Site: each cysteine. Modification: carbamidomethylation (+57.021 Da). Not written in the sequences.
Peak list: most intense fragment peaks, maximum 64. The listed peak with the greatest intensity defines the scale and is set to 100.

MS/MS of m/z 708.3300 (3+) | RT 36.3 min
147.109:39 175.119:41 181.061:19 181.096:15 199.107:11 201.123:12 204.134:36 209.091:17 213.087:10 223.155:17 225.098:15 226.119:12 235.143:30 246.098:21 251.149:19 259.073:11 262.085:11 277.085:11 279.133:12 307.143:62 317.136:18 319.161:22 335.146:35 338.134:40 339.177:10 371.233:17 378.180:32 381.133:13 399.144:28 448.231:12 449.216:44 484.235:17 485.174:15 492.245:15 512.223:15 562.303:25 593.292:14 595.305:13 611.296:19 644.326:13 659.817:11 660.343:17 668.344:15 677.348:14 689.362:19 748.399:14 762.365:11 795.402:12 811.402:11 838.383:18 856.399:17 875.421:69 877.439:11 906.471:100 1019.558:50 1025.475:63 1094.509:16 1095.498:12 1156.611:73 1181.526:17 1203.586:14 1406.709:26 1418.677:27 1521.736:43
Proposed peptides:
1. EPEM[Oxidation]VDAAQANRPHEIDGK, 90%
Modified residues: oxidation on M4
Chemical formula: C87H139N27O33S
Mass error: -3.2 ppm
Matched intensity: 21%
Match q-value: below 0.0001
Protein match: Putative heterogeneous nuclear ribonucleoprotein (A0A3Q0KG14)
Position in protein: 67-85
Order not fixed by the main ion series: E1-V5, A8-R12, P13-I16, G18-K19
Fragment annotation: y16-H2O^2 at 875.421, y14 at 1521.736, b3-H2O at 338.134, y2 at 204.134, y13 at 1406.709, y3 at 319.161, b2-H2O at 209.091, y12^2 at 668.344, b4-H2O at 485.174, y7 at 795.402, y12-NH3^2 at 659.817, a2 at 199.107

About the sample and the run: Source organism: Schistosoma mansoni. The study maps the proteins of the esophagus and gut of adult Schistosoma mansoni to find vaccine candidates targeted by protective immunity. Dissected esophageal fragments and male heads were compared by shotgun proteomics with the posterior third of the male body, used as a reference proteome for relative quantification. Experimental condition: material: male head; time: adult, 45 days after mouse infection; sex: male. Peptides were produced with trypsin as the protease.